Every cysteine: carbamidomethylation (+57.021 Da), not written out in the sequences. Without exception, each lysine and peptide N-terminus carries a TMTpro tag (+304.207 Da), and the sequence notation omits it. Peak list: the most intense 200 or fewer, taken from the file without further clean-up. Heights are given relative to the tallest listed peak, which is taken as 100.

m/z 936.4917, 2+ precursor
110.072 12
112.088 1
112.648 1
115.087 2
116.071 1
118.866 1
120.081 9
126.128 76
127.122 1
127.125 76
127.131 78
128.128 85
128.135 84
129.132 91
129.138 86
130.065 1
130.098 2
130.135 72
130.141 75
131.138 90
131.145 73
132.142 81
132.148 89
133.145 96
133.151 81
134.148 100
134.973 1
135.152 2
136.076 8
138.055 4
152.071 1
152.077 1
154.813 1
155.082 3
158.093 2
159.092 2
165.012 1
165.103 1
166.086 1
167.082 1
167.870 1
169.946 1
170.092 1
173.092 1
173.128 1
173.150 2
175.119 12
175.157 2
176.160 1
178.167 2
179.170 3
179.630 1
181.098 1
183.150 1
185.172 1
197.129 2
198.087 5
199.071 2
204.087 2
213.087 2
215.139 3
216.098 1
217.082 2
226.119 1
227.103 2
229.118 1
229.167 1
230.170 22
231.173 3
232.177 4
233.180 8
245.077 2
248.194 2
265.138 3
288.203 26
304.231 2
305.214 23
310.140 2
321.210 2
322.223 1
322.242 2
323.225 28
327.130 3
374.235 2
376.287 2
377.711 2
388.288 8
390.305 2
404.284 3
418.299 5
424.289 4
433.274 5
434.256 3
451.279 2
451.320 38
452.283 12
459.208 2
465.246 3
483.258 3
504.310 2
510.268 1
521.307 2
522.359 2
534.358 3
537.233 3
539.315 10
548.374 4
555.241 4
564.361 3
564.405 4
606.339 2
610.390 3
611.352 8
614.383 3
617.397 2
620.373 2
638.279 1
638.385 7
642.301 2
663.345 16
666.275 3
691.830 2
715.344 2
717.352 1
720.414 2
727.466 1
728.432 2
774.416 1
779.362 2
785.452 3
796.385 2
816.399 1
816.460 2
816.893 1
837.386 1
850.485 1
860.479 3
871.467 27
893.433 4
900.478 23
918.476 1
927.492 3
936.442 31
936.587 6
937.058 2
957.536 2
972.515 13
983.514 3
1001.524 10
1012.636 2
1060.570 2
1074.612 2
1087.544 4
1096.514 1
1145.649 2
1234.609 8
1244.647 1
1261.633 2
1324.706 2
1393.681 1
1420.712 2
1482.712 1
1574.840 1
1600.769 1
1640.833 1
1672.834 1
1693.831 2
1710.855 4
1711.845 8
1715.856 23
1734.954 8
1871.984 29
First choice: FSVFDTPYCK (very likely, 90%)
Modifications: only the fixed ones
Theoretical neutral mass: 1870.9785 Da
Bonds covered: 9 of 9
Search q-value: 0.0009
Source protein: omega-amidase (NIT2, A0A9F2N8R2)
Taxon: Python bivittatus
Ions assigned: 120.081 (Imm-F); 126.128 (tag reporter); 127.122 (tag reporter); 127.125 (tag reporter); 127.131 (tag reporter); 128.128 (tag reporter); 128.135 (tag reporter); 129.132 (tag reporter); 129.138 (tag reporter); 130.135 (tag reporter); 130.141 (tag reporter); 131.138 (tag reporter); 131.145 (tag reporter); 132.142 (tag reporter); 132.148 (tag reporter); 133.145 (tag reporter); 133.151 (tag reporter); 134.148 (tag reporter); 135.152 (tag reporter); 136.076 (Imm-Y); 305.214 (whole tag); 424.289 (a1); 451.320 (y1); 452.283 (b1); 521.307 (b2-H2O); 539.315 (b2); 610.390 (a3); 611.352 (y2); 620.373 (b3-H2O); 638.385 (b3); 774.416 (y3); 785.452 (b4); 871.467 (y4); 900.478 (b5); 927.492 (precursor-H2O^2+); 972.515 (y5); 983.514 (b6-H2O); 1001.524 (b6); 1087.544 (y6); 1234.609 (y7); 1261.633 (b8); 1420.712 (y9); 1871.984 (precursor)

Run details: Sample: Python bivittatus. The sample: material: heart ventricle tissue; mixed: pooled feeding timepoints (TMT multiplex). The sample was digested using trypsin. Acquired on Q Exactive HF-X. Peaks come from MaxQuant's processed lists, in which most multiply charged fragments are given as 1+.